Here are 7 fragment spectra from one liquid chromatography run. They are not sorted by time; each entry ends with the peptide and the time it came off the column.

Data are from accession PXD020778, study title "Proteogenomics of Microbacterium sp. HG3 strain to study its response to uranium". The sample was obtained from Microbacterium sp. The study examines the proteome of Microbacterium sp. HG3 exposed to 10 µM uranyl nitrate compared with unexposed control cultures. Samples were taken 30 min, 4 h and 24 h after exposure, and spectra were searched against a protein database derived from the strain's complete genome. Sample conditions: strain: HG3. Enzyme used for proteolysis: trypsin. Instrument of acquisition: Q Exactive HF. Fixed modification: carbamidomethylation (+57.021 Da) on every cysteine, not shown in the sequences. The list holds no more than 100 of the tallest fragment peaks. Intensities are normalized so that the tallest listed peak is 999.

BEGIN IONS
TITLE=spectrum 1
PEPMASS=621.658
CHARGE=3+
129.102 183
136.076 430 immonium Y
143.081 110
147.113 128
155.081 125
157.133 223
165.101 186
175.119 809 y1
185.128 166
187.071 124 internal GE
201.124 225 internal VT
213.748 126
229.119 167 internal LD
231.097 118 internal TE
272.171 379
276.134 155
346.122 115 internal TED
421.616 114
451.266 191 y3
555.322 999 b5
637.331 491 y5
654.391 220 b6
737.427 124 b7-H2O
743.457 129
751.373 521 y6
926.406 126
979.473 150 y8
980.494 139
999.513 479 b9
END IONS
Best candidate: RIGLDVTEDLNGEYIR (99%)
RT: 68.5 min

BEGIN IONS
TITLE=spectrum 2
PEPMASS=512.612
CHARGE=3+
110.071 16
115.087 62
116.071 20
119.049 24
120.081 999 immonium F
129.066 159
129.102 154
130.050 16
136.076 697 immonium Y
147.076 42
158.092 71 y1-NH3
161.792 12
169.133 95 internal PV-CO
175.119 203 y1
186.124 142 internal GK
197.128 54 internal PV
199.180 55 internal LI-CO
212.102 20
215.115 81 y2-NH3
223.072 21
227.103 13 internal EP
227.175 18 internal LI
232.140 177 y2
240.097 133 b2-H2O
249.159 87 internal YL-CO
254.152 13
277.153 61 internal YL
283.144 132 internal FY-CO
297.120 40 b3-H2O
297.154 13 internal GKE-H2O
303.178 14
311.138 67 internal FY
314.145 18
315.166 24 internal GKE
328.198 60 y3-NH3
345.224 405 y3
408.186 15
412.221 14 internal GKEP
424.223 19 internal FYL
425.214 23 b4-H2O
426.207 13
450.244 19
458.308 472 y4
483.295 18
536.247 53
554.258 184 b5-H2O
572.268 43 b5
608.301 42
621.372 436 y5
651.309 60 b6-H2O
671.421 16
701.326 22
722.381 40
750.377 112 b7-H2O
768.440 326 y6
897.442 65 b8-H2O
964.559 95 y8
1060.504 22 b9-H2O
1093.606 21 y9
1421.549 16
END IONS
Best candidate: EQGKEPVFYLIGR (99%)
RT: 65.9 min

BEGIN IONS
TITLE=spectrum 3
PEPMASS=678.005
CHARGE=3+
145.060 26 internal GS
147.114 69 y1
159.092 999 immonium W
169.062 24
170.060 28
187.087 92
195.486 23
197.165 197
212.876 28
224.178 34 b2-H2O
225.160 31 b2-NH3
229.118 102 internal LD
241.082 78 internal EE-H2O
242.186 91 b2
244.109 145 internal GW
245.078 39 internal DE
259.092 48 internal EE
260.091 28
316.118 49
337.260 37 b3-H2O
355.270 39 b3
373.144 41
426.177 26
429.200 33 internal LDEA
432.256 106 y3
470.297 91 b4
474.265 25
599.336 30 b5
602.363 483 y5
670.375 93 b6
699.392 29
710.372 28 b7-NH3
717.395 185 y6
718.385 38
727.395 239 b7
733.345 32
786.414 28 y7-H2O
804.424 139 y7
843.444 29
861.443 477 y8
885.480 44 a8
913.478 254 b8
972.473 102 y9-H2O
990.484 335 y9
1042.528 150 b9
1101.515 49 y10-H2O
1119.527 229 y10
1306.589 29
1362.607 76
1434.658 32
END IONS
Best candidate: KLLDEAGWEEGSDGIREK (99%)
RT: 42.6 min

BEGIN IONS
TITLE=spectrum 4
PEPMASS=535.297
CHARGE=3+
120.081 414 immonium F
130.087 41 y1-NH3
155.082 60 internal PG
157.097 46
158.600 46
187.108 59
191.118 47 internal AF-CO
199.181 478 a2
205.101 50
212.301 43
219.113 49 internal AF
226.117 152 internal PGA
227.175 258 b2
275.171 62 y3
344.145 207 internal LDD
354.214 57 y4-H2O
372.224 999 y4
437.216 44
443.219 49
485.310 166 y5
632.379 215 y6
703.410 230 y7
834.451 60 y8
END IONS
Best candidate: LILDDVTMAFLPGAK (99%)
RT: 113.3 min

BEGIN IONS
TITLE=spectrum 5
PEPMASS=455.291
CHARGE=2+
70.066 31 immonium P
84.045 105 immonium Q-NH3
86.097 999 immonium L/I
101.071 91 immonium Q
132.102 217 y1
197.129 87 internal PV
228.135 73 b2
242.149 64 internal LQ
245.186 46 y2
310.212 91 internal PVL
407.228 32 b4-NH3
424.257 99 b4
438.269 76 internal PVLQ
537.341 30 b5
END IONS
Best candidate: INPVLQLI (99%)
RT: 110.3 min

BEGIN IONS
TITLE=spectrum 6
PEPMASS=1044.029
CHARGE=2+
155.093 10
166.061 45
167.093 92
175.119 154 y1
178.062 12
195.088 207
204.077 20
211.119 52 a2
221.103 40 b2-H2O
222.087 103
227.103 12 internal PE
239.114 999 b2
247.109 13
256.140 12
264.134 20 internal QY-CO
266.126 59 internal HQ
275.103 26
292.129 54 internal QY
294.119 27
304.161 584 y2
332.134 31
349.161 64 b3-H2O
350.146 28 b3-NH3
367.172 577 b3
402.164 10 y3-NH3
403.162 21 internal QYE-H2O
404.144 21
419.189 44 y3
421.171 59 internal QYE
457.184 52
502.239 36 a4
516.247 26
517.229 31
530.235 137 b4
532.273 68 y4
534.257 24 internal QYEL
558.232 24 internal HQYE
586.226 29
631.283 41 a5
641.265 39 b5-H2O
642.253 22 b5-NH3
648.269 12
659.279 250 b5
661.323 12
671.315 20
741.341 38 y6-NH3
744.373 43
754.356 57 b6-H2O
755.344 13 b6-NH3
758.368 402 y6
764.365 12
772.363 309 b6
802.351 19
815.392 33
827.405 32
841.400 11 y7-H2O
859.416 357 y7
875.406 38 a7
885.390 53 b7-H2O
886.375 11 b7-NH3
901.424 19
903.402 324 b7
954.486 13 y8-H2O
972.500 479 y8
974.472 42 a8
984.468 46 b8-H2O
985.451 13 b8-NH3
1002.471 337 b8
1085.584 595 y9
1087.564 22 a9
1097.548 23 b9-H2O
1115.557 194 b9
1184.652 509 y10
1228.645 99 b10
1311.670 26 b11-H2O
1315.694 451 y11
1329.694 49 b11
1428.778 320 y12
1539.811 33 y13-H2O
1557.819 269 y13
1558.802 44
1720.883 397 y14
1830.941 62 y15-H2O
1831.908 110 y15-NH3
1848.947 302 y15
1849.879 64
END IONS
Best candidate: THQYELMVILTPEIDER (99%)
RT: 86.8 min

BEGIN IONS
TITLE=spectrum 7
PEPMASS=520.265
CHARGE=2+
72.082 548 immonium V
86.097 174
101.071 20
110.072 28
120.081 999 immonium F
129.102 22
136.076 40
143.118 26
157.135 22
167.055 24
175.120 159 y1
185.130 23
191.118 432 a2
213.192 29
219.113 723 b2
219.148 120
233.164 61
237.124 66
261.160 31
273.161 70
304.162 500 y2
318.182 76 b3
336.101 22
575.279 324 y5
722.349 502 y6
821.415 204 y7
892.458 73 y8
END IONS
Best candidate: FAVFGVDER (99%)
RT: 63.9 min